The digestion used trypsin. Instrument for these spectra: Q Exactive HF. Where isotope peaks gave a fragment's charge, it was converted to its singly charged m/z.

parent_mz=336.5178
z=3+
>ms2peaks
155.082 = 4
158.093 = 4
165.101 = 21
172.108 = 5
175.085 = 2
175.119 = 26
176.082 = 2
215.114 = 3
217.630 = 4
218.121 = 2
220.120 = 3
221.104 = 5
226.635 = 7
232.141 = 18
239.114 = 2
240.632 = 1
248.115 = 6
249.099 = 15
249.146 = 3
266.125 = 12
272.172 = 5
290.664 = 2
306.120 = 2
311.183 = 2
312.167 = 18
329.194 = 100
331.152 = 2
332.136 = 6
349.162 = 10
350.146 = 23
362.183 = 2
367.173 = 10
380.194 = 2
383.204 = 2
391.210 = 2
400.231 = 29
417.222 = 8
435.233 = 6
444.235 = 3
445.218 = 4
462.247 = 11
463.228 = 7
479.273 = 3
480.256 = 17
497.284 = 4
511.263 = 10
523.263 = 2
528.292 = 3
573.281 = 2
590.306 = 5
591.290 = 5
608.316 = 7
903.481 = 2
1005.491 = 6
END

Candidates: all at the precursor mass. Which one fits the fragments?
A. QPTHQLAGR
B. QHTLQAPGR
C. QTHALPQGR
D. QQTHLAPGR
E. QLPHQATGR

B: QHTLQAPGR. Matched b and y ion counts: 3 for A, 12 for B, 4 for C, 8 for D and 3 for E.

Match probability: 0.99
Labelled peaks: internal-PG (155.08), y1-NH3 (158.09), y3++ (165.10), b3-H2O++ (175.09), y1 (175.12), y2-NH3 (215.11), internal-HT-H2O (221.10), y2 (232.14), internal-HT (239.11), b4++ (240.63), b2-H2O (248.12), b2-NH3 (249.10), b2 (266.13), y3-H2O (311.18), y3-NH3 (312.17), y3 (329.19), b3-H2O (349.16), b3-NH3 (350.15), b3 (367.17), b7-NH3++ (380.19), y4-NH3 (383.20), y4 (400.23), b8++ (417.22), b4-H2O (462.25), b4-NH3 (463.23), b4 (480.26), y5-NH3 (511.26), y5 (528.29), b5-H2O (590.31), b5-NH3 (591.29), b5 (608.32)